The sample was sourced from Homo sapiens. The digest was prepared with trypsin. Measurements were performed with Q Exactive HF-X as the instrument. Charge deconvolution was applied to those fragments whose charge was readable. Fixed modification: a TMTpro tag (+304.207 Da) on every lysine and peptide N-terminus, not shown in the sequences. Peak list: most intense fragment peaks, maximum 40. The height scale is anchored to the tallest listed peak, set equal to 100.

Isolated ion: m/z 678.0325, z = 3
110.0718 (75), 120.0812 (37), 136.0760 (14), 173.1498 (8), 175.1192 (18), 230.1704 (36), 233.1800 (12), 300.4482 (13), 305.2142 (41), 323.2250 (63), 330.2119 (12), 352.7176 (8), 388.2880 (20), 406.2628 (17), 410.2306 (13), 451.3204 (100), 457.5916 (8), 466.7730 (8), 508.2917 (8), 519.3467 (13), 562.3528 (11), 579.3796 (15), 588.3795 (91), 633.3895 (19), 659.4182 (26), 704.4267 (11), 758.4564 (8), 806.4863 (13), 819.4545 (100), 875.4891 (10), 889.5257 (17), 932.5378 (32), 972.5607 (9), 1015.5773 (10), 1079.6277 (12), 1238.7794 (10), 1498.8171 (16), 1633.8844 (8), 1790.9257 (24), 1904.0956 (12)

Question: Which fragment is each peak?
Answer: 451.3204 [y1 +K], 588.3795 [y2 +H], 659.4182 [y3 +A], 330.2119 [y3++], 806.4863 [y4 +F], 406.2628 [b1 +T], 519.3467 [b2 +L], 633.3895 [b3 +N], 704.4267 [b4 +A], 819.4545 [b5 +D], 932.5378 [b6 +L], 889.5257 [y5-CH4SO], 1015.5773 [b7-CH4SO], 110.0718 [immonium H], 120.0812 [immonium F], 305.2142 [intact tag]

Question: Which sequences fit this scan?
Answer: TLNADLM[+15.9949]M[+15.9949]FAHK
P(correct): 0.99
Not ruled out: none close

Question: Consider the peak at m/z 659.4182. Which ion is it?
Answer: The ion y3 gives the peak at m/z 659.4182; it corresponds to the last 3 residues (AHK), charge 1+.

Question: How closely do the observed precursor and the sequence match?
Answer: Calculation gives m/z 678.0332, hence an error of -1.1 ppm.

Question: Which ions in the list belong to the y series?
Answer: y1, y2, y3 and y4.

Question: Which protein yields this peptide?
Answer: Laminin subunit alpha-2 (LAMA2, P24043), residues 250 to 261.